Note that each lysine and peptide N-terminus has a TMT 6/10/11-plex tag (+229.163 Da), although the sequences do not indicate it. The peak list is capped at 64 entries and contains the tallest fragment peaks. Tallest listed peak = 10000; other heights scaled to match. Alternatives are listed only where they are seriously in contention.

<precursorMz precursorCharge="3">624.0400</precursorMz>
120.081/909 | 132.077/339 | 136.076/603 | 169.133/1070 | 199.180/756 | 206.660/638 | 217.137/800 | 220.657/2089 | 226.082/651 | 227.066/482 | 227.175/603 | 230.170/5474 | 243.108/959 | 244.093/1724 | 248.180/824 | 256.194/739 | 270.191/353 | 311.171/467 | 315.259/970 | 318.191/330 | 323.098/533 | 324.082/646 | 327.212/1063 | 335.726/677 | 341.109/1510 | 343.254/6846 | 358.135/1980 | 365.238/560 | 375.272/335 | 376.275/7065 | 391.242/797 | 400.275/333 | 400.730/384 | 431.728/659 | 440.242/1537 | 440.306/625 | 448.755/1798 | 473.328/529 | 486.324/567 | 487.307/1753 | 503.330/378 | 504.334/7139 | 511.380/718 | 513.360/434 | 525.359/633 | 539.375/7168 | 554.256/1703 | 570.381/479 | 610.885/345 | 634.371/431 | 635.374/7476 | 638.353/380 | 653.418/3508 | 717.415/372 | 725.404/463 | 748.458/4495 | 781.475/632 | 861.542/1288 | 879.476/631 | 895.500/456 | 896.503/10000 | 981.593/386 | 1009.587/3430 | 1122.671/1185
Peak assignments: y1 376.275, y2 504.334, y3 635.374, y3^2 318.191, y4 748.458, y5 861.542, b1 343.254, b2 440.306, b3 539.375, b4 653.418, b5 781.475, b6 896.503, b7 1009.587, b8 1122.671, y2-H2O 486.324, y2-NH3 487.307, b6-NH3 879.476, a1 315.259, a3 511.380, a7 981.593, int(LL-CO) 199.180, int(LL) 227.175, int(NQ) 243.108, int(QD) 244.093, int(PVN) 311.171, int(NQD) 358.135, int(PVNQD) 554.256, whole tag 230.170
Likeliest peptide: LPVNQDLLLMQK
ID confidence: firm
Alternatives: nothing close
Chemical formula: C79[13C]8H150N18[15N]2O22S; Theoretical neutral mass: 1869.1163 Da; Precursor mass error: -9.7 ppm; Observed mass: 1869.098 Da

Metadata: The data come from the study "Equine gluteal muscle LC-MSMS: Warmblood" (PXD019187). Taxon: Equus caballus. The sample was digested using trypsin. The instrument in this experiment was Q Exactive HF.